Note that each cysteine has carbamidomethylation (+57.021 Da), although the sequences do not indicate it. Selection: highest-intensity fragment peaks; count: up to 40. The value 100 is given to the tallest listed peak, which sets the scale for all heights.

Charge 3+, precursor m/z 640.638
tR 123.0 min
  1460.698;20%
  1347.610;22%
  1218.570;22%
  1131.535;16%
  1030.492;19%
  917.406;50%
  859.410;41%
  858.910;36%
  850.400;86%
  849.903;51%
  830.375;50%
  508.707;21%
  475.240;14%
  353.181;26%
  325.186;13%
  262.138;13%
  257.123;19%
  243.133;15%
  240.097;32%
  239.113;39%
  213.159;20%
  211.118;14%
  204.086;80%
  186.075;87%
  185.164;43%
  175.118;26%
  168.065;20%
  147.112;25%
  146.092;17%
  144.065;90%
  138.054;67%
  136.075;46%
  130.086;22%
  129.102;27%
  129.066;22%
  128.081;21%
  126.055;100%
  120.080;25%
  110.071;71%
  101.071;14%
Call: QQLESTISPEEYHR + O-linked sugar of composition HexNAc1 (+203.079 Da) (site open)
Reliability: fairly high, 90%
Observed mass: 1918.892 Da
Ion assignments:
  144.065 HexNAc fragment
  186.075 HexNAc-H2O
  204.086 HexNAc
  110.071 imm. H
  138.054 HexNAc fragment
  830.375 y6
  917.406 y7
  136.075 imm. Y
  859.410 Y0^2 13C
  239.113 b2-H2O
  858.910 Y0^2
  240.097 b2-NH3
  353.181 b3-NH3
  175.118 y1
  1218.570 y10
  1347.610 y11
  1460.698 y12
  168.065 HexNAc-2H2O
  257.123 b2
  1030.492 y8
  1131.535 y9
  243.133 int(LE)
  475.240 y3
  101.071 a1

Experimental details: The sample under study is from Brugia malayi. Sample conditions: material: whole worms; time: adult male; treatment: PNGase F deglycosylation in 18O water; extract: total tryptic peptides (no enrichment). Digestion protease: trypsin. MS used: Q Exactive.